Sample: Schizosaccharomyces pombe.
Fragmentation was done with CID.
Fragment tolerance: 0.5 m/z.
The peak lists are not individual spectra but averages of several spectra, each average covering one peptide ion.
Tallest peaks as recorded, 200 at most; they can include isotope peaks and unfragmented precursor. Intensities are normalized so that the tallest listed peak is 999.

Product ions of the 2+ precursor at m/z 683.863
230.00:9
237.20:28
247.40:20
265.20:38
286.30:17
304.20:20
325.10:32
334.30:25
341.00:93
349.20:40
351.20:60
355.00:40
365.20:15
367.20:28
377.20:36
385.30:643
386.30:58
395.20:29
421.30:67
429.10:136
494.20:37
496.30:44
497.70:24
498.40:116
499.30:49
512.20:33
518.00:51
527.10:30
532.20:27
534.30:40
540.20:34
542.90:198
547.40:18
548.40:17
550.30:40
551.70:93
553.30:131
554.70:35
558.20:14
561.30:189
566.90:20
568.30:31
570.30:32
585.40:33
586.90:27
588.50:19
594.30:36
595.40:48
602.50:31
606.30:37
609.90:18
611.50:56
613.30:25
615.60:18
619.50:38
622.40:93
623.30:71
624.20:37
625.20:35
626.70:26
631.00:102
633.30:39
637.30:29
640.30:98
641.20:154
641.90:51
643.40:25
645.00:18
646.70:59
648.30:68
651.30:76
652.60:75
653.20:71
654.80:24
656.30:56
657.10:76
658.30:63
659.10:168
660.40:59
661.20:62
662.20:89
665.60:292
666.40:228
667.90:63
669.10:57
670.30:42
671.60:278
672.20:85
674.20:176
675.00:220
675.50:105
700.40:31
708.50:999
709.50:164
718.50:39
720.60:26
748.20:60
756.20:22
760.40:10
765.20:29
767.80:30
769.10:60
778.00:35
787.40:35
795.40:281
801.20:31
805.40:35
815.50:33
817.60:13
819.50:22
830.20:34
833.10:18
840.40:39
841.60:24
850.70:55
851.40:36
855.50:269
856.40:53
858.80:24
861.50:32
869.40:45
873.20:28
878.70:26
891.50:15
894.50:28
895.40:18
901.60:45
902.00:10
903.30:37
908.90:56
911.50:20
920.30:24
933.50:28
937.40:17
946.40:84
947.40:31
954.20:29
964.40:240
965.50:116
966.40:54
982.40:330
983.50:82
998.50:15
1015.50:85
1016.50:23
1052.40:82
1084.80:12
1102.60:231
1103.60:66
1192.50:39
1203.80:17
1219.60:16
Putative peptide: YTSC[+57.0215]FPLLPLR
How sure: 99%
Molecular formula: C64H99N15O16S
Theoretical neutral mass: 1365.7115 Da
Share of listed intensity explained: 42%
Cleavages seen: 7 of 10
From protein: Putative methyltransferase SPBC8D2.16c (pi049, O13641)
Position in protein: 111-121
Peak identities:
237.20  a2
265.20  b2
385.30  y3
386.30  y3+i
494.20  b4-H2O
498.40  y4
499.30  y4+i
512.20  b4
542.90  y9-H2O^2
611.50  y5
641.20  b5-H2O
659.10  b5
675.00  precursor-H2O^2
708.50  y6
709.50  y6+i
756.20  b6
851.40  b7-H2O
855.50  y7
856.40  y7+i
869.40  b7
964.40  b8-H2O
965.50  b8-H2O+i
982.40  b8
983.50  b8+i
1015.50  y8
1016.50  y8+i
1102.60  y9
1103.60  y9+i